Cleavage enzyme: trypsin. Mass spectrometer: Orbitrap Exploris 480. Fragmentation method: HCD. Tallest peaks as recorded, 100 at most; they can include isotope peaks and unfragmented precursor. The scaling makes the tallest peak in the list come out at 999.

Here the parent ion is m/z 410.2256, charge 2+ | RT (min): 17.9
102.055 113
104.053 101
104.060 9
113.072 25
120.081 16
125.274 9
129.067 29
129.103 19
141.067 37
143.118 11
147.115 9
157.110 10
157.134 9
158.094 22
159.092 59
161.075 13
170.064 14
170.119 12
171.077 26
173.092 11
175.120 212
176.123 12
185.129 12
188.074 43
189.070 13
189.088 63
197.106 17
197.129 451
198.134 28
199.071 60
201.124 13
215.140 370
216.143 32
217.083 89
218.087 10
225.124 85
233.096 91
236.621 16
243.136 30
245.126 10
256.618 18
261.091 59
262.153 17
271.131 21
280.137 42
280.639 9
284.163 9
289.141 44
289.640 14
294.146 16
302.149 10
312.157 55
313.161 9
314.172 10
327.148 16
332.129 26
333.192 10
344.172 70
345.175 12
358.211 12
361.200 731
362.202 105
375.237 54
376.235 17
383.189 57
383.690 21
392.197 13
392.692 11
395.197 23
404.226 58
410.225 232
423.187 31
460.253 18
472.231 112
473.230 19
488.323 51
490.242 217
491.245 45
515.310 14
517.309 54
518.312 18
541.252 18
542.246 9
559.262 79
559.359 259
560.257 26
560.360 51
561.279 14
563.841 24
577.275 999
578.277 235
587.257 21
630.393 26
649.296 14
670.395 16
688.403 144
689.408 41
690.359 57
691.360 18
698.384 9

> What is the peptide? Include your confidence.
1) MEAILSR (confidence 0.99)

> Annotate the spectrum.
559.359: y5; 410.225: prec++; 175.120: y1; 688.403: y6; 102.055: immonium E; 104.053: immonium M; 233.096: a2; 261.091: b2; 375.237: y3; 560.360: y5 iso1; 488.323: y4; 689.408: y6 iso1; 332.129: b3; 158.094: y1-NH3; 262.153: y2; 670.395: y6-H2O; 358.211: y3-NH3; 176.123: y1 iso1; 245.126: y2-NH3; 157.110: y1-H2O
Looks chimeric with: GMILATGR [z=2] - 189.070: b2; 333.192: y3; 404.226: y4; 517.309: y5; 630.393: y6